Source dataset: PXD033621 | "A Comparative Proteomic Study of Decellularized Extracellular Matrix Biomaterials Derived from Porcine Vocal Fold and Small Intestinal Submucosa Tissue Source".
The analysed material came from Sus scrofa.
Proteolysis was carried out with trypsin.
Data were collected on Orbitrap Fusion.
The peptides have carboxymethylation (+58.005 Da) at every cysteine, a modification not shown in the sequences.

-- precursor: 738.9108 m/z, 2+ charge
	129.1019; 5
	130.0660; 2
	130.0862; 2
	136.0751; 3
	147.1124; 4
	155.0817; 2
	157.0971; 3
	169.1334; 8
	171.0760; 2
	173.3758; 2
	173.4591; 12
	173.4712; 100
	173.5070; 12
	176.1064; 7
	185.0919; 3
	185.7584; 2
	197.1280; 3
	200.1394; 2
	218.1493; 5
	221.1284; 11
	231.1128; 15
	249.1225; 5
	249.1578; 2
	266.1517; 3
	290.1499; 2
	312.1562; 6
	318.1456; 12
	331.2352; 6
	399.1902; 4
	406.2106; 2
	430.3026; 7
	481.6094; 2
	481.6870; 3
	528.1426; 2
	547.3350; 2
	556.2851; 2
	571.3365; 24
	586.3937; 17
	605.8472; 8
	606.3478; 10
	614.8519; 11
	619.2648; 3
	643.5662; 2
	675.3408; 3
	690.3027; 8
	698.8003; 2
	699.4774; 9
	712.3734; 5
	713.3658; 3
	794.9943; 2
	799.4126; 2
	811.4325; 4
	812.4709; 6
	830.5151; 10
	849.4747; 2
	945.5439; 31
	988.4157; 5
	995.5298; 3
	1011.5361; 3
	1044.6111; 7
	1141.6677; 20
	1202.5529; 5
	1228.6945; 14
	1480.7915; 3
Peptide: FTSPVDMLGVVLAK
Estimated probability: 0.99
Next best: none
Modifications: none | Intensity explained: 54% | Backbone bonds with an ion: 11 of 13 | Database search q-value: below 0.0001 | Precursor neutral mass: 1475.807 Da | Order not fixed by the main ion series: F1-T2, G9-V10
Fragment assignments:
* 129.1019 = y(1)-H2O+
* 130.0862 = y(1)-NH3+
* 147.1124 = y(1)+
* 157.0971 = int GV
* 169.1334 = int PV-CO
* 185.0919 = int SP
* 197.1280 = int PV
* 200.1394 = y(2)-H2O+
* 218.1493 = y(2)+
* 221.1284 = a(2)+
* 231.1128 = b(2)-H2O+
* 249.1225 = b(2)+
* 312.1562 = int PVD
* 318.1456 = b(3)-H2O+
* 331.2352 = y(3)+
* 399.1902 = int SPVD
* 430.3026 = y(4)+
* 571.3365 = y(11)++
* 586.3937 = y(6)+
* 605.8472 = y(12)-H2O++
* 606.3478 = y(12)-H2O++ 13C
* 614.8519 = y(12)++
* 699.4774 = y(7)+
* 830.5151 = y(8)+
* 945.5439 = y(9)+
* 1044.6111 = y(10)+
* 1141.6677 = y(11)+
* 1228.6945 = y(12)+